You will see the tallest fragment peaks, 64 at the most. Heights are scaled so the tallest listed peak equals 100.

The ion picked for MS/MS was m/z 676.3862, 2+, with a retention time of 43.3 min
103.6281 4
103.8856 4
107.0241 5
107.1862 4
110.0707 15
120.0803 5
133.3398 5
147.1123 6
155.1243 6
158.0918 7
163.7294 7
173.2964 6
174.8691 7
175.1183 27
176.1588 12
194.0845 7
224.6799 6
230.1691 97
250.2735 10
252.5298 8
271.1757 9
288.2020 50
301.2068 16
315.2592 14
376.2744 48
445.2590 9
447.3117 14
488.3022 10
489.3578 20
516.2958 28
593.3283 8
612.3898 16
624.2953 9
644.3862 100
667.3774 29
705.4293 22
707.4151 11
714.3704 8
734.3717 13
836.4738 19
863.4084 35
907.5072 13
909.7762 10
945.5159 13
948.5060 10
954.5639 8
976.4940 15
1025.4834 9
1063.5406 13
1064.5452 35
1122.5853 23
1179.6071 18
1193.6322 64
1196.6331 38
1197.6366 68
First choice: [+229.1629]-TNAMSEIK[+229.1629], confident
Mods: a TMT 6/10/11-plex tag on the N-terminus and a TMT 6/10/11-plex tag on K8 | Elemental formula: C52[13C]8H104N12[15N]2O18S | Calculated monoisotopic mass: 1350.7583 Da | Mass error: -0.3 ppm | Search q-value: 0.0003 | Order taken from the database: T1-N2
Ion assignments:
103.6281 4 ?
103.8856 4 ?
107.0241 5 ?
107.1862 4 ?
110.0707 15 ?
120.0803 5 ?
133.3398 5 ?
147.1123 6 ?
155.1243 6 ?
158.0918 7 ?
163.7294 7 ?
173.2964 6 ?
174.8691 7 ?
175.1183 27 ?
176.1588 12 ?
194.0845 7 ?
224.6799 6 ?
230.1691 97 tag ion
250.2735 10 ?
252.5298 8 ?
271.1757 9 ?
288.2020 50 ?
301.2068 16 ?
315.2592 14 ?
376.2744 48 y1
445.2590 9 b2
447.3117 14 ?
488.3022 10 a3
489.3578 20 y2
516.2958 28 b3
593.3283 8 ?
612.3898 16 ?
624.2953 9 ?
644.3862 100 ?
667.3774 29 p-H2O++
705.4293 22 y4
707.4151 11 ?
714.3704 8 ?
734.3717 13 b5
836.4738 19 y5
863.4084 35 b6
907.5072 13 y6
909.7762 10 ?
945.5159 13 ?
948.5060 10 ?
954.5639 8 ?
976.4940 15 b7
1025.4834 9 ?
1063.5406 13 ?
1064.5452 35 ?
1122.5853 23 ?
1179.6071 18 ?
1193.6322 64 ?
1196.6331 38 ?
1197.6366 68 ?

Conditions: The sample analysed here came from Felis catus. Digested with trypsin. Which instrument? Orbitrap Fusion Lumos.